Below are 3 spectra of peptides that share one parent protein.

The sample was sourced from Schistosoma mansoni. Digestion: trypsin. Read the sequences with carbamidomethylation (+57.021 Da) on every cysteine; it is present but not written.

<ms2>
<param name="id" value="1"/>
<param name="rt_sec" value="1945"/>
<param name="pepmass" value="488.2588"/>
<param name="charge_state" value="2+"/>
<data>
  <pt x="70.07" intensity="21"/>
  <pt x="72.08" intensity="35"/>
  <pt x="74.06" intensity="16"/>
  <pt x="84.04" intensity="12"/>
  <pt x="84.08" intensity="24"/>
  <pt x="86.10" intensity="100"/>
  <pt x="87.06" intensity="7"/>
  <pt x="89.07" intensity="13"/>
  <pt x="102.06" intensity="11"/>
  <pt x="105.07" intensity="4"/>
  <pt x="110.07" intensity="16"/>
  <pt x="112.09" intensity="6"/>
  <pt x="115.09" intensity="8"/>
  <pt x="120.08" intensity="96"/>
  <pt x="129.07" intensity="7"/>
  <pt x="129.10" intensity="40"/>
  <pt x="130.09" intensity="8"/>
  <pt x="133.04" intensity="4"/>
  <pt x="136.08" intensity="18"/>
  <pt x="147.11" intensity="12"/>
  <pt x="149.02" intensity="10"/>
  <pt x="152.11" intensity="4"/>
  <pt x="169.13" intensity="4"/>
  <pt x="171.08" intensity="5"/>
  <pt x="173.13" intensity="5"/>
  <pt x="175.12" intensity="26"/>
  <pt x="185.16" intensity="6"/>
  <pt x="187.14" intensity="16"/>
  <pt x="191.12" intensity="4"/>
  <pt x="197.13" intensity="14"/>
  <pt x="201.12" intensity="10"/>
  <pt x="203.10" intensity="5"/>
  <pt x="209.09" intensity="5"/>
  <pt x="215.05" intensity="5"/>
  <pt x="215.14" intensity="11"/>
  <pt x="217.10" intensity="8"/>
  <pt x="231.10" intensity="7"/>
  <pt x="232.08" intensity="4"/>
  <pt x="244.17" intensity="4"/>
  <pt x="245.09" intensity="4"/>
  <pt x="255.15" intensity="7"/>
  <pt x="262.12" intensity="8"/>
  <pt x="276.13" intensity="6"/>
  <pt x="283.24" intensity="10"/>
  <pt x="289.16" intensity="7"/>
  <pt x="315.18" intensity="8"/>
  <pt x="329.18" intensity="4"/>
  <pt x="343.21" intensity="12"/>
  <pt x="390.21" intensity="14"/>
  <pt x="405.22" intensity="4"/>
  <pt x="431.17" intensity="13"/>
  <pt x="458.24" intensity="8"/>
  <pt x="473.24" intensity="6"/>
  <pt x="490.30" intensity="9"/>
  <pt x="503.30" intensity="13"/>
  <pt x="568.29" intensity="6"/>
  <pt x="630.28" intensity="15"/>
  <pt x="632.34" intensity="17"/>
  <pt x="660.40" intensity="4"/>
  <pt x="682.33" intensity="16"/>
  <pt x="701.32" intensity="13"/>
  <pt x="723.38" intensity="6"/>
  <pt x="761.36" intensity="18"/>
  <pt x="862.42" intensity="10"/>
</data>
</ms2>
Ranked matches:
* LTEELTGGR - confident
Peak identities: 74.06 imm. T, 84.04 imm. E-H2O, 86.10 imm. L/I, 102.06 imm. E, 112.09 imm. R-NH3, 175.12 y1, 187.14 a2, 197.13 b2-H2O, 215.14 b2, 289.16 y3, 329.18 internal-LTGG, 390.21 y4, 503.30 y5, 568.29 b5-H2O, 632.34 y6, 862.42 y8

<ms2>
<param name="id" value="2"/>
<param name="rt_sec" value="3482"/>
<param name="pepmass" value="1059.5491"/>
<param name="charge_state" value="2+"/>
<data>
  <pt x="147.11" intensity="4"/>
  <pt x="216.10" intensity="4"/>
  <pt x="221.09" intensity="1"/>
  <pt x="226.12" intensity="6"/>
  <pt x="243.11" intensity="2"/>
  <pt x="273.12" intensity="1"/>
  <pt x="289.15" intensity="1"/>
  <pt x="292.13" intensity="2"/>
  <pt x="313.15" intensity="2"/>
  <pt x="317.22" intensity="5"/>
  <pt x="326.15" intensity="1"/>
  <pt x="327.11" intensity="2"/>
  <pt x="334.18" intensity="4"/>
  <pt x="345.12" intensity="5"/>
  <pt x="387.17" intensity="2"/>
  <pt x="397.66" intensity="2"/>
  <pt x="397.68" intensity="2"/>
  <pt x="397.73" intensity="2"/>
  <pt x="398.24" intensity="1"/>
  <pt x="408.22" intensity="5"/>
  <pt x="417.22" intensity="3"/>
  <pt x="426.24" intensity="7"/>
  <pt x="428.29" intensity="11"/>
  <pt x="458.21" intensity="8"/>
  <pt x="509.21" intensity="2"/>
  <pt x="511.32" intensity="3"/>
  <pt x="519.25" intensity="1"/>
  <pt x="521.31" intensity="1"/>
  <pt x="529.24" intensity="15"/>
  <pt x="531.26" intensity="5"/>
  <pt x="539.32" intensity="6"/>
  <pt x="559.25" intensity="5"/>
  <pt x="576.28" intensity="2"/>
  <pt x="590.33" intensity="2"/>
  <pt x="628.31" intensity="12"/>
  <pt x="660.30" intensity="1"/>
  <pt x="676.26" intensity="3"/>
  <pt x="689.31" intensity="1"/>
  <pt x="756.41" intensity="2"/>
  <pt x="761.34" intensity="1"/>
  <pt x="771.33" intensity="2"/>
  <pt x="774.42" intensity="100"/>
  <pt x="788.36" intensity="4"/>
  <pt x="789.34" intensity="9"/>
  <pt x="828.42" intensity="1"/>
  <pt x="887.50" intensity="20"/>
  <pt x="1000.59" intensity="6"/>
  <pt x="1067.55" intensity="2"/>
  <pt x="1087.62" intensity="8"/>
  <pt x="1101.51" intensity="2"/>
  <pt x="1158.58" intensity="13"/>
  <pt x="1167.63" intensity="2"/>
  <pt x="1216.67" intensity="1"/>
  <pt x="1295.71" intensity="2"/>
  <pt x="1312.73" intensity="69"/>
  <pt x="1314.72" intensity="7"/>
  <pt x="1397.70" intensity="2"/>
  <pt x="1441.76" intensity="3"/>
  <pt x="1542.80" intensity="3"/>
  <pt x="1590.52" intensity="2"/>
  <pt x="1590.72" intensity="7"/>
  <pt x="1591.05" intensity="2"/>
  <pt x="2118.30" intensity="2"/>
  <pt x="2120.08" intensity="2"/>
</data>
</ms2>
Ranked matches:
* IGYAGNTEPQSIIPSCIAVK - confident
Peak identities: 147.11 y1, 216.10 internal-NT, 221.09 internal-GY, 226.12 internal-PQ, 243.11 internal-AGN, 273.12 internal-GNT, 292.13 internal-GYA, 313.15 internal-PQS, 317.22 y3, 327.11 internal-PSC-H2O, 334.18 b3, 345.12 internal-PSC, 426.24 internal-PQSI, 458.21 internal-IPSC, 529.24 internal-PSCIA, 539.32 internal-PQSII, 559.25 b6-NH3, 576.28 b6, 590.33 y5, 628.31 internal-PSCIAV, 660.30 b7-NH3, 756.41 y7-H2O, 774.42 y7, 788.36 b8-H2O, 789.34 b8-NH3, 887.50 y8, 1000.59 y9, 1087.62 y10, 1295.71 y12-NH3, 1312.73 y12, 1441.76 y13

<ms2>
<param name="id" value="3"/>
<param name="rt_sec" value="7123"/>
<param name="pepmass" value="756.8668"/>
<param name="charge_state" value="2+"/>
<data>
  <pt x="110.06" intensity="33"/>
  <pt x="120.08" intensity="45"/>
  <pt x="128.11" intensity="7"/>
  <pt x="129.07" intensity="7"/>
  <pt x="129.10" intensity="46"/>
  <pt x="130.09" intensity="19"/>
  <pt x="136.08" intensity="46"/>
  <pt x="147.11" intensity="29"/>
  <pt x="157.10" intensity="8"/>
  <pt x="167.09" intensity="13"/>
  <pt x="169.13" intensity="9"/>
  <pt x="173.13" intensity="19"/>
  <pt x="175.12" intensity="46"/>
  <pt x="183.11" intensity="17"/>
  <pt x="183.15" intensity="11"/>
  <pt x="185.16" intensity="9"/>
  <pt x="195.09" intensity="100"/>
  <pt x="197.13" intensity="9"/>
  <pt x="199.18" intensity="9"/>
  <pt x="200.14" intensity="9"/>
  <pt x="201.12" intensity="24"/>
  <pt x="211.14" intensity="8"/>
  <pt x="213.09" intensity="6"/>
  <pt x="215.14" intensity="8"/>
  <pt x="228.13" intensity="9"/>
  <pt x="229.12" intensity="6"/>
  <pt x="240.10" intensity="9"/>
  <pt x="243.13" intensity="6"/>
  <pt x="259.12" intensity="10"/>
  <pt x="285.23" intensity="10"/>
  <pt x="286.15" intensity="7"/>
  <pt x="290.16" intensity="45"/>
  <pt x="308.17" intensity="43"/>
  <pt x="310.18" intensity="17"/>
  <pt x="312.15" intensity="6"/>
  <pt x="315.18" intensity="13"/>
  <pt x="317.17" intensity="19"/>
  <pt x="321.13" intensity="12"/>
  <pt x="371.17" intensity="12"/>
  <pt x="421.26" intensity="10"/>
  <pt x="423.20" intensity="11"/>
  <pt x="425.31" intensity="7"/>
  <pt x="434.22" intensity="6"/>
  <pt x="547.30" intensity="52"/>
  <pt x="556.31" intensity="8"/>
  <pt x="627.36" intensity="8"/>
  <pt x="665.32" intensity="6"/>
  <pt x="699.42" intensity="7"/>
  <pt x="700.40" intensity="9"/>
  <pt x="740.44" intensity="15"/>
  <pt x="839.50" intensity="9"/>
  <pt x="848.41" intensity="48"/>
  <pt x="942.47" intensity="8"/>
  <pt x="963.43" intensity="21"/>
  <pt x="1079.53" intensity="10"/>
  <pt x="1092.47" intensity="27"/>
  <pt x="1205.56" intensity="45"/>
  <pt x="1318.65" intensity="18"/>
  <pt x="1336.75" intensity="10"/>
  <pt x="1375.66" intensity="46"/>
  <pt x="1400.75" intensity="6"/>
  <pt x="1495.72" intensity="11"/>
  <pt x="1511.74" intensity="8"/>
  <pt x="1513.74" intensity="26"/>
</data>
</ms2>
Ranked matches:
* HGIIEDWDLMQR - confident
Peak identities: 167.09 a2, 175.12 y1, 195.09 b2, 201.12 internal-DL-CO, 215.14 internal-IE-CO, 229.12 internal-DL, 243.13 internal-IE, 286.15 y2-NH3, 290.16 b3-H2O, 308.17 b3, 421.26 b4, 434.22 y3, 547.30 y4, 665.32 b6, 848.41 y6, 963.43 y7, 1092.47 y8, 1205.56 y9, 1318.65 y10, 1375.66 y11

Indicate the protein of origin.
Prolyl oligopeptidase (S09 family) (A0A3Q0KVF2).

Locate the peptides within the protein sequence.
IGYAGNTEPQSIIPSCIAVK (19-38), HGIIEDWDLMQR (83-94), LTEELTGGR (352-360).

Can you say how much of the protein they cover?
They cover 10% of the protein, 41 of its 421 residues.